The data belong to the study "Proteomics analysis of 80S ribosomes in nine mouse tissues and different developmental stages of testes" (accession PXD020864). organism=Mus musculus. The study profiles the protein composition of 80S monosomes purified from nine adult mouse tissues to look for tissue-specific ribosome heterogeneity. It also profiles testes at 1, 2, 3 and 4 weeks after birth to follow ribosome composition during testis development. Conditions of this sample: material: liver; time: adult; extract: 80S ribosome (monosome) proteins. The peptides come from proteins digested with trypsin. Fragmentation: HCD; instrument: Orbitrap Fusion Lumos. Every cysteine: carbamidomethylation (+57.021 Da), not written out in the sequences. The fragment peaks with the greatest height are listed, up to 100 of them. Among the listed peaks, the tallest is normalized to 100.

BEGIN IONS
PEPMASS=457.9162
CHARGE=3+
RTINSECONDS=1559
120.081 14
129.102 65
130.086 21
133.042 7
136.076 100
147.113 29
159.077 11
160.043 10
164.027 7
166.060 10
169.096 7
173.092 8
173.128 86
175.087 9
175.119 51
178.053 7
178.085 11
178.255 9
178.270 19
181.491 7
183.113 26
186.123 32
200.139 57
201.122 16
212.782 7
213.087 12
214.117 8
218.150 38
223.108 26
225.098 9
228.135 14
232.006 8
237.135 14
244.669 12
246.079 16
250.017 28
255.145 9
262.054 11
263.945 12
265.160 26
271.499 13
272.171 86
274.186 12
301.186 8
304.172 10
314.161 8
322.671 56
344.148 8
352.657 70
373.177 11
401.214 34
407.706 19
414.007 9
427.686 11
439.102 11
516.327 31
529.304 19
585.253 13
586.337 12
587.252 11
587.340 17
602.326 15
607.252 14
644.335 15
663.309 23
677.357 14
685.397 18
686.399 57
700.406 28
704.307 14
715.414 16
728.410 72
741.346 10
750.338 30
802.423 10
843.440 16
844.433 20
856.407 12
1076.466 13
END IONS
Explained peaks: 175.119 y1, 272.171 y2, 401.214 y3, 529.304 y4, 265.160 y4^2, 644.335 y5, 322.671 y5^2, 856.407 y7, 304.172 b2, 516.327 b4, 728.410 b6, 843.440 b7, 255.145 y2-NH3, 314.161 y5-NH3^2, 741.346 y6-H2O, 585.253 int(PDDKE), 120.081 imm. F
Best hit: FRVLPDDKEPR (prob. 99%)
Formula: C61H98N18O18
Monoisotopic mass: 1370.7306 Da
Mass error: -2.8 ppm
Explained intensity: 28%
Bonds covered: 7 of 10
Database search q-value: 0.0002
Precursor neutral mass: 1370.727 Da